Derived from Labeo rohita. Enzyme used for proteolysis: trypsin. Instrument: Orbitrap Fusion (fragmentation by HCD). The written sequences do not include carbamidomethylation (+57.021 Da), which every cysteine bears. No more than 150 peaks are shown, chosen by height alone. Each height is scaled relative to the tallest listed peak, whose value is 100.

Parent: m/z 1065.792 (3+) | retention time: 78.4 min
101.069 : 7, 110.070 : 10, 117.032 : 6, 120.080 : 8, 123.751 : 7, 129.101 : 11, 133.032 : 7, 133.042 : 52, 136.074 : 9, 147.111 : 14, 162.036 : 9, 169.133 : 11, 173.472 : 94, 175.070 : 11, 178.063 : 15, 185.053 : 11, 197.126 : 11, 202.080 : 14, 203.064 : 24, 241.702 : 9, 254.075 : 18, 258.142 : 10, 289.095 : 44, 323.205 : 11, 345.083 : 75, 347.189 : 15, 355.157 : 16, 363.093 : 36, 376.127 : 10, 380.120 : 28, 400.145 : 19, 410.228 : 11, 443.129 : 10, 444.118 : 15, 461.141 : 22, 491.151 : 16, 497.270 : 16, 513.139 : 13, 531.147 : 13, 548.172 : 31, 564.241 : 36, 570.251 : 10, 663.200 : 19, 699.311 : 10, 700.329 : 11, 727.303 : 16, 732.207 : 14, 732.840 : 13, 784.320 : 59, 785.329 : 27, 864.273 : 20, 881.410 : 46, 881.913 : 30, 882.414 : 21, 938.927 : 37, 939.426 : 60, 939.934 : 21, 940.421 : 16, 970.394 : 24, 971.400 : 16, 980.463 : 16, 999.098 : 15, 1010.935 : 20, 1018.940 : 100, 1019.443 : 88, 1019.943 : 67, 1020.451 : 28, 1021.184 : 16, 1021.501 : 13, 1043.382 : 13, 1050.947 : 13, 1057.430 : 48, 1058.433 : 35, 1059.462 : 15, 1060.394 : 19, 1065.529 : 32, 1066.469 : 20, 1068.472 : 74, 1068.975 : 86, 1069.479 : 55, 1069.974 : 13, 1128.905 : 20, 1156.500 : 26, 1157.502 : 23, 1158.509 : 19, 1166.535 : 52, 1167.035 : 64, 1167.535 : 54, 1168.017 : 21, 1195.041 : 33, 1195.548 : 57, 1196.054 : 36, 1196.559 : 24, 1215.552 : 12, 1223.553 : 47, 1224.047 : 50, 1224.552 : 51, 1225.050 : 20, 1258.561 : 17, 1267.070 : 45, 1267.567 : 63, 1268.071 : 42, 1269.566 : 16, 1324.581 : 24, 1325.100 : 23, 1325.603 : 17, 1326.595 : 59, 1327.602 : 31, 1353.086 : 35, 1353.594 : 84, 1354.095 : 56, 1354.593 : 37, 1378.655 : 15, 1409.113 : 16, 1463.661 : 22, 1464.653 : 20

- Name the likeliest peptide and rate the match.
  1. DSCQGDSGGPVVCN(deam)GQLHGIVSWGYGCAEK (prob. 98%)

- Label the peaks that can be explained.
  101.069 imm(Q), 110.070 imm(H), 129.101 y1-H2O, 133.042 imm(C(cam)), 136.074 imm(Y), 147.111 y1, 169.133 int. PV-CO, 175.070 a2, 185.053 b2-H2O, 197.126 int. PV, 202.080 int. SGG, 203.064 b2, 258.142 y2-H2O, 289.095 int. CQ, 345.083 b3-H2O, 347.189 y3, 363.093 b3, 376.127 int. SCQ, 461.141 int. CQGD, 491.151 b4, 531.147 b5-NH3, 548.172 b5, 564.241 y5, 663.200 b6, 727.303 y6, 784.320 y7, 785.329 y7 M+1, 864.273 b9, 881.410 y16²⁺, 881.913 y16²⁺ M+1, 882.414 y16²⁺ M+2, 938.927 y17²⁺, 939.426 y17²⁺ M+1, 939.934 y17²⁺ M+2, 970.394 y8, 971.400 y8 M+1, 1018.940 y18²⁺, 1019.443 y18²⁺ M+1, 1019.943 y18²⁺ M+2, 1020.451 y18²⁺ M+3, 1057.430 y9, 1058.433 y9 M+1, 1059.462 y19-H2O²⁺, 1060.394 b11, 1068.472 y19²⁺, 1068.975 y19²⁺ M+1, 1069.479 y19²⁺ M+2, 1069.974 y19²⁺ M+3, 1156.500 y10, 1157.502 y10 M+1, 1158.509 y10 M+2, 1166.535 y21²⁺, 1167.035 y21²⁺ M+1, 1167.535 y21²⁺ M+2, 1195.041 y22²⁺, 1195.548 y22²⁺ M+1, 1196.054 y22²⁺ M+2, 1196.559 y22²⁺ M+3, 1223.553 y23²⁺, 1224.047 y23²⁺ M+1, 1224.552 y23²⁺ M+2, 1225.050 y23²⁺ M+3, 1258.561 y24-NH3²⁺, 1267.070 y24²⁺, 1267.567 y24²⁺ M+1, 1268.071 y24²⁺ M+2, 1269.566 y11, 1324.581 y25²⁺, 1326.595 y12, 1327.602 y12 M+1, 1353.086 y26²⁺, 1353.594 y26²⁺ M+1, 1354.095 y26²⁺ M+2, 1354.593 y26²⁺ M+3, 1463.661 y13, 1464.653 y13 M+1

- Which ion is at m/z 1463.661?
  That's y13 at m/z 1463.661, in other words the last 13 residues (HGIVSWGYGCAEK), charge 1+.

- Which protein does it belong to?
  trypsin (ROHU_005028, A0A498NDD9), residues 218 to 247; the same sequence is also encoded elsewhere (other genes: 2).